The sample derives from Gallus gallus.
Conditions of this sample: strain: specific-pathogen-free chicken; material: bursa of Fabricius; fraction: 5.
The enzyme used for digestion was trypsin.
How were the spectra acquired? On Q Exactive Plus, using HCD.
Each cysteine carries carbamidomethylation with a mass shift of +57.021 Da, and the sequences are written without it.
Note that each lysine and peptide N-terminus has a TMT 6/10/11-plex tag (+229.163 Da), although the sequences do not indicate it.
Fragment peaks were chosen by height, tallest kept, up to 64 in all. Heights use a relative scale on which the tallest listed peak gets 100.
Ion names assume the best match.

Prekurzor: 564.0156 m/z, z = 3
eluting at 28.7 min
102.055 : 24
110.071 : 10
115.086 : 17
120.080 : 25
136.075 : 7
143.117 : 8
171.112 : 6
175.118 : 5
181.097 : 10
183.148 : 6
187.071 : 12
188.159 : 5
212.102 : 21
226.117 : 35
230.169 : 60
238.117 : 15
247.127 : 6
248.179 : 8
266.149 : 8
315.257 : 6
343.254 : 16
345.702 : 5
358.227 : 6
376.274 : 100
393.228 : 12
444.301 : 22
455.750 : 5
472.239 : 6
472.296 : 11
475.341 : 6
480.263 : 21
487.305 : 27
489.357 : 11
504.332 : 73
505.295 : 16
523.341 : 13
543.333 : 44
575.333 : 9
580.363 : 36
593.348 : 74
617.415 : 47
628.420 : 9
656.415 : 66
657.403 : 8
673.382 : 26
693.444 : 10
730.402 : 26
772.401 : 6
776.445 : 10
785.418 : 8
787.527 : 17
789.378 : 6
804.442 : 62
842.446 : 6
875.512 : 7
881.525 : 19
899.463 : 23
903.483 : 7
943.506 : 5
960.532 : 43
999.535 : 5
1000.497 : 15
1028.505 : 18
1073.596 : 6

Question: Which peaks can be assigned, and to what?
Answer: 376.274 y1 +K, 504.332 y2 +Q, 617.415 y3 +I, 787.527 y5 +GI, 393.228 b1 +Y, 480.263 b2 +S, 593.348 b3 +L, 804.442 b5 +PN, 960.532 b7 +VG, 487.305 y2-NH3, 575.333 b3-H2O, 943.506 b7-NH3, 776.445 a5, 136.075 imm Y, 230.169 whole tag

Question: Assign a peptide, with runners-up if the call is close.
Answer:
1. YSLPNVGIIQK - 0.99

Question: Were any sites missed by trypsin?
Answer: It has none.

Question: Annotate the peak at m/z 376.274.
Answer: m/z 376.274 corresponds to y1, i.e. the last residue (K), charge 1+.

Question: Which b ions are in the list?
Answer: b1, b2, b3, b5 and b7.

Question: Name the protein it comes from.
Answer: WD repeat-containing protein 35 (WDR35, E1C3E9), residues 529 to 539.